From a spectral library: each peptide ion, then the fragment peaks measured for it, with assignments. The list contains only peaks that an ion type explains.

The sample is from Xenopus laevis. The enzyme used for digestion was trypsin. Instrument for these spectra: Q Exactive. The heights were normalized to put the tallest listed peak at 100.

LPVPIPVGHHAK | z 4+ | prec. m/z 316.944
```text
Masse 110.07 Int. 22 = H immonium
Masse 129.10 Int. 14 = y1-H2O
Masse 130.09 Int. 4 = y1-NH3
Masse 147.11 Int. 16 = y1
Masse 167.09 Int. 4 = internal GH-CO
Masse 169.13 Int. 100 = internal PV-CO
Masse 178.11 Int. 7 = y3++
Masse 181.11 Int. 4 = internal HA-CO
Masse 183.15 Int. 54 = a2
Masse 195.09 Int. 3 = internal GH
Masse 197.13 Int. 36 = internal PV
Masse 209.10 Int. 18 = internal HA
Masse 211.14 Int. 51 = b2
Masse 218.15 Int. 12 = y2
Masse 249.14 Int. 22 = y7+++
Masse 275.15 Int. 6 = y5++
Masse 292.20 Int. 23 = b3-H2O
Masse 294.18 Int. 5 = internal PVP
Masse 308.20 Int. 12 = internal PIP
Masse 310.21 Int. 50 = b3
Masse 324.68 Int. 6 = y6++
Masse 355.21 Int. 27 = y3
Masse 373.21 Int. 50 = y7++
Masse 379.27 Int. 20 = a4
Masse 391.21 Int. 4 = internal PVGH
Masse 403.18 Int. 5 = internal GHHA
Masse 407.27 Int. 36 = b4
Masse 549.29 Int. 46 = y5
Masse 599.31 Int. 4 = internal PVGHHA
Masse 648.36 Int. 19 = y6
```
Confidence in the match: 0.99